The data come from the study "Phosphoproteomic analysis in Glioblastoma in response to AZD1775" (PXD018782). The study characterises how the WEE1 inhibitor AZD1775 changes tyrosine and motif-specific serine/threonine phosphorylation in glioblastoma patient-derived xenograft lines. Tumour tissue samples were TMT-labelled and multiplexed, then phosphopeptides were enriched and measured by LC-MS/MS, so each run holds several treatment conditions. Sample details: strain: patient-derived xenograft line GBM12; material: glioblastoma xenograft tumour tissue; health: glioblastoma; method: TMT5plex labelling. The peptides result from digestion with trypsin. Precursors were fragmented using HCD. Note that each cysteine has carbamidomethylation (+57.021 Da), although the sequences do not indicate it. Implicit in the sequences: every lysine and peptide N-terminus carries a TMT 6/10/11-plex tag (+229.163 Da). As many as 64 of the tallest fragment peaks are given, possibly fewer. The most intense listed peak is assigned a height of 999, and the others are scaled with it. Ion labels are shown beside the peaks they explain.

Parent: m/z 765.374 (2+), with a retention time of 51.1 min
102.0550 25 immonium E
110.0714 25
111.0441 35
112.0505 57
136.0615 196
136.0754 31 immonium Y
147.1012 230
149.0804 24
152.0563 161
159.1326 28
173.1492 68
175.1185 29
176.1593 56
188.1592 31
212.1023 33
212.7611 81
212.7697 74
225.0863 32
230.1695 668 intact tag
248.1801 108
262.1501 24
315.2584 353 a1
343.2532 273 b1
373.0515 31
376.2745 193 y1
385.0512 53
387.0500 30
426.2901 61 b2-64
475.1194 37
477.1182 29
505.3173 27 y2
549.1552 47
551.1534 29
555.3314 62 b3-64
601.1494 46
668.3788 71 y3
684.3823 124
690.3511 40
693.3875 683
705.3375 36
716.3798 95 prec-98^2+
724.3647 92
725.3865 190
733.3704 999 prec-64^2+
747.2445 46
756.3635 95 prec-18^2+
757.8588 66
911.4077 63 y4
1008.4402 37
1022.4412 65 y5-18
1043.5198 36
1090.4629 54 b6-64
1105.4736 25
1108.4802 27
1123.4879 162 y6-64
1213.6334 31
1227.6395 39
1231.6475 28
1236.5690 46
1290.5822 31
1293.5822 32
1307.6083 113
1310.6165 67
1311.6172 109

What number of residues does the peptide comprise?
The peptide is 7 residues long.

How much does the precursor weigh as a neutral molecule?
1528.733 Da, from (m/z − 1.00728) × 2.

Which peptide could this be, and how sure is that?
1) IM[+15.9949]EY[+79.9663]YEK (0.98)

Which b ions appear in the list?
b1.

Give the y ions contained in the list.
y1, y2, y3 and y4.